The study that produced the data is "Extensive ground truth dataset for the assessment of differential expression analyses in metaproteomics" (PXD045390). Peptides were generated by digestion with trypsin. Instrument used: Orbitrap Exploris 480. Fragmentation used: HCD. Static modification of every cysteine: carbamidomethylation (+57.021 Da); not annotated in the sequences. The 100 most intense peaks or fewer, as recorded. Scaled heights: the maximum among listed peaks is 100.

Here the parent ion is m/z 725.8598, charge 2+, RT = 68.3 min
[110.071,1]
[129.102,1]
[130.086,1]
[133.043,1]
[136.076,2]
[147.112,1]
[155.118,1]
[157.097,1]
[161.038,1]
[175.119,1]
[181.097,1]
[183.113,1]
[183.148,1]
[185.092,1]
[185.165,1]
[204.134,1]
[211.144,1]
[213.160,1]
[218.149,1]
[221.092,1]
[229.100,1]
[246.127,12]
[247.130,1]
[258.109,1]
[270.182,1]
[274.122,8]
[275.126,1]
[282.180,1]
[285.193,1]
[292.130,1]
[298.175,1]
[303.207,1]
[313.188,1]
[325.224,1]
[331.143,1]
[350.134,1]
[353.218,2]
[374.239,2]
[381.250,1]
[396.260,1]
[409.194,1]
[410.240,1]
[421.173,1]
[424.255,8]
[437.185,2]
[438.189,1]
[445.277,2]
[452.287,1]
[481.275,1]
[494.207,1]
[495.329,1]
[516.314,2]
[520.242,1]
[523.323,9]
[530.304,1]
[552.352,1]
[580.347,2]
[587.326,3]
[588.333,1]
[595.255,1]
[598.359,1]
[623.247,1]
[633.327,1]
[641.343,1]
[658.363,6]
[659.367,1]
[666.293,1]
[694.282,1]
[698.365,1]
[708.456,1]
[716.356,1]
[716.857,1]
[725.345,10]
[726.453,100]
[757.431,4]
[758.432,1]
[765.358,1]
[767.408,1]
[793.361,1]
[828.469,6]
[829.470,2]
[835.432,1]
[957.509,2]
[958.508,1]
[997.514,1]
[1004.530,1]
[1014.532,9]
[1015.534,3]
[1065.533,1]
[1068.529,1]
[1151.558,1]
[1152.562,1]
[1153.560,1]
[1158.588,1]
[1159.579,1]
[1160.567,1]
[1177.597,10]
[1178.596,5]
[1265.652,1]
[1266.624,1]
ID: CLYGEAVAGNIQR
Probability: 99%
Precursor mass error: +1.1 ppm
Matched intensity: 36%
Neutral mass: 1449.705 Da
Explained peaks: [(133.043, "a1"), (136.076, "imm Y"), (175.119, "y1"), (221.092, "YG internal"), (246.127, "a2"), (247.130, "a2+i"), (258.109, "GEA internal"), (274.122, "b2"), (275.126, "b2+i"), (350.134, "YGE internal"), (409.194, "a3"), (421.173, "YGEA internal"), (437.185, "b3"), (438.189, "b3+i"), (494.207, "b4"), (530.304, "y4"), (587.326, "y5"), (588.333, "y5+i"), (595.255, "a5"), (623.247, "b5"), (658.363, "y6"), (659.367, "y6+i"), (666.293, "a6"), (694.282, "b6"), (716.857, "prec-H2O(2+)"), (757.431, "y7"), (758.432, "y7+i"), (765.358, "a7"), (793.361, "b7"), (828.469, "y8"), (829.470, "y8+i"), (957.509, "y9"), (958.508, "y9+i"), (997.514, "y10-NH3"), (1014.532, "y10"), (1015.534, "y10+i"), (1159.579, "y11-H2O"), (1160.567, "y11-NH3"), (1177.597, "y11"), (1178.596, "y11+i")]